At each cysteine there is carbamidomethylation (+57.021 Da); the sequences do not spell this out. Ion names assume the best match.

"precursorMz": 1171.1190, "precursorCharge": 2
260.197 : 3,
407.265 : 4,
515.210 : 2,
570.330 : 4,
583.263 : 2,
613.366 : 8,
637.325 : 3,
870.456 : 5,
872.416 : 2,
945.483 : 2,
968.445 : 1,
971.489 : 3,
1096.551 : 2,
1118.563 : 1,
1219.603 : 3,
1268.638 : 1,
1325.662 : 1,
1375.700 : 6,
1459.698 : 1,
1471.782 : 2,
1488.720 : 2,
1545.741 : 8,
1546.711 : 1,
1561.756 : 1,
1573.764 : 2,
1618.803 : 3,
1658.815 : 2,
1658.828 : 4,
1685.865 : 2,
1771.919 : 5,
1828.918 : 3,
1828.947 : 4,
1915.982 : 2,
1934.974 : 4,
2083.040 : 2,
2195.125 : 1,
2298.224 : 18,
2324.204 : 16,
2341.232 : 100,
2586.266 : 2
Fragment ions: 260.197 -> y2; 407.265 -> y3; 570.330 -> y4; 1471.782 -> y13; 870.456 -> b8; 1096.551 -> b10; 1268.638 -> b12; 1325.662 -> b13; 1488.720 -> b14; 1545.741 -> b15; 1658.828 -> b16; 1771.919 -> b17; 1934.974 -> b18; 2195.125 -> b20; 583.263 -> b6-H2O; 2341.232 -> prec
Candidate peptides:
  (+43.01)-GWGGSLLRPEATGYGLLYFIK (confidence 65%)
  something else (confidence 35%)
Observed mass: 2340.223 Da

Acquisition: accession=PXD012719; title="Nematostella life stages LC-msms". Material from Nematostella vectensis was analysed. The proteins underwent trypsin digestion. Instrument of acquisition: Q Exactive. Note that fragments of known charge are reported as if singly charged.